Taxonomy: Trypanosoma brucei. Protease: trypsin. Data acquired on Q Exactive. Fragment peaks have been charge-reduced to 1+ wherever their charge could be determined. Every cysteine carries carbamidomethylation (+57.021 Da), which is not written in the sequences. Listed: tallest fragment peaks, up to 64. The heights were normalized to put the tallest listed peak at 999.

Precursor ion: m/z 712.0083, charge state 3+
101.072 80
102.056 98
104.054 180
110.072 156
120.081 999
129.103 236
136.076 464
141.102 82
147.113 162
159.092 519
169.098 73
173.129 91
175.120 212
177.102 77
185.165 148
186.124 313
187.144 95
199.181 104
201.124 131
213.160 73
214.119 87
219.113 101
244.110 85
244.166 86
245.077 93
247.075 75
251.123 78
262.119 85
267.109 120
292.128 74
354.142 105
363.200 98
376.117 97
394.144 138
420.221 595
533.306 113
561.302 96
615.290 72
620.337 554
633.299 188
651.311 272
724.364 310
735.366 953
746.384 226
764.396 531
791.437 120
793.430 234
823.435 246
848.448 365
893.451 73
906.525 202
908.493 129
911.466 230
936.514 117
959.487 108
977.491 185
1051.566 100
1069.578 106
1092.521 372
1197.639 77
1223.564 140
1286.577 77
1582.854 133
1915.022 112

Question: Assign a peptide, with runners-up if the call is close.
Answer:
1. EHSPSIIFMDEIDSIGSTR, very strong, 99%

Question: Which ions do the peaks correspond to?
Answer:
175.120	y1
363.200	y3
420.221	y4
533.306	y5
620.337	y6
735.366	y7
848.448	y8
977.491	y9
1092.521	y10
1223.564	y11
267.109	b2
354.142	b3
651.311	b6
764.396	b7
911.466	b8
1286.577	b11
959.487	y9-H2O
633.299	b6-H2O
746.384	b7-H2O
893.451	b8-H2O
102.056	a1
173.129	SI-CO internal
201.124	SI internal
245.077	DE internal
247.075	MD internal
376.117	MDE internal
394.144	FMD internal
104.054	imm M
110.072	imm H
120.081	imm F

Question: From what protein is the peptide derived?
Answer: Proteasome regulatory ATPase subunit 6 (Tb10.6k15.0580, Q38A02), residues 241 to 259.

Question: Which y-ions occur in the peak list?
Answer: y1, y3, y4, y5, y6, y7, y8, y9, y10 and y11.